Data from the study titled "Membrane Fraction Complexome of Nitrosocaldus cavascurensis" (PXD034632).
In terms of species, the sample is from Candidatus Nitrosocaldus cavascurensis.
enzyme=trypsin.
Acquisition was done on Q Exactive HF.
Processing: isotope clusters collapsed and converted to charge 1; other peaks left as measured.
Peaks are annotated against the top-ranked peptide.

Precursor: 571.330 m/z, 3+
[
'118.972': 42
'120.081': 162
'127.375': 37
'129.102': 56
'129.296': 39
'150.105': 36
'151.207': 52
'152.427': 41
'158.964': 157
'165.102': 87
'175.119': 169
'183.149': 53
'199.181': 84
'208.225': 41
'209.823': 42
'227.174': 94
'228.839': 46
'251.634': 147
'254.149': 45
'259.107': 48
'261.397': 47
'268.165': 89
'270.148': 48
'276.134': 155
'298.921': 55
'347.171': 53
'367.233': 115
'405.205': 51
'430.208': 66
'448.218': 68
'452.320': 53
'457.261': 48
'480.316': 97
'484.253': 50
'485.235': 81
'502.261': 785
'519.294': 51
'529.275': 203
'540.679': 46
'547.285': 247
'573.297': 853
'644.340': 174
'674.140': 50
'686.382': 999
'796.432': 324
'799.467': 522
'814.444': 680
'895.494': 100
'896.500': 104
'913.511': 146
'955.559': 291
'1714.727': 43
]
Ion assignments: 686.38: y6, 573.30: y5, 502.26: y4, 814.44: b8, 799.47: y7, 796.43: b8-18, 955.56: y9, 547.29: b5, 529.28: b5-18, 644.34: b6, 175.12: y1, 120.08: Imm-F, 276.13: b2, 251.63: y4^2, 913.51: b9, 367.23: internal VPIG, 896.50: b9-18 13C, 895.49: b9-18, 480.32: internal PIGVI, 227.17: internal IL, 268.17: internal PIG, 199.18: internal IL-28, 485.24: y4-17, 448.22: b4, 430.21: b4-18, 347.17: b3, 519.29: a5, 405.21: y3, 484.25: y4-18, 259.11: b2-17
Proposed peptide: FQATVPIGVILAPTER
Confidence in the match: 99%
Bonds covered: 13 of 15
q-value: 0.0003
Residues the ladder does not order: F1-Q2, T14-E15